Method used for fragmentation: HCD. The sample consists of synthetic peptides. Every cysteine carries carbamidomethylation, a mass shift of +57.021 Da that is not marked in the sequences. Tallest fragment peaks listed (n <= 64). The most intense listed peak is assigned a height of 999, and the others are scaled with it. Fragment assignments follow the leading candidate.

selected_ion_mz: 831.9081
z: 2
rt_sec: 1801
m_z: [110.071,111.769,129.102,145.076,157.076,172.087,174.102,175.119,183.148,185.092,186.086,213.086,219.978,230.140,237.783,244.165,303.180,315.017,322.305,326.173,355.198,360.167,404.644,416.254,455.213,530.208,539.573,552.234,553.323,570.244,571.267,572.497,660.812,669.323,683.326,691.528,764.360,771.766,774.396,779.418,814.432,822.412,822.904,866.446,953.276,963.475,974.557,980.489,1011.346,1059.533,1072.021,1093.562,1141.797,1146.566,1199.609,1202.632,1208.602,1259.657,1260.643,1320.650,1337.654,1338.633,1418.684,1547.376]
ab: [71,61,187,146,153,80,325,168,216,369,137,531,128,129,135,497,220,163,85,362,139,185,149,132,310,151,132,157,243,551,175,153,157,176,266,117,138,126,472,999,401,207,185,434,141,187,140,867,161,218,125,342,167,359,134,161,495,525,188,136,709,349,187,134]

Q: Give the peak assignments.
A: 175.119 y1 +R, 303.180 y2 +Q, 416.254 y3 +I, 553.323 y4 +H, 779.418 y6 +PE, 866.446 y7 +S, 980.489 y8 +N, 1093.562 y9 +I, 1208.602 y10 +D, 1337.654 y11 +E, 669.323 y11++, 774.396 y13++ +PI, 213.086 b2 +DP, 326.173 b3 +I, 455.213 b4 +E, 570.244 b5 +D, 683.326 b6 +I, 963.475 y8-NH3, 660.812 y11-NH3++, 552.234 b5-H2O, 185.092 a2, 822.904 parent-H2O++, 110.071 imm H

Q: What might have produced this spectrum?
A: DPIEDINSPEHIQR
Estimated confidence: 99%
Could also be: none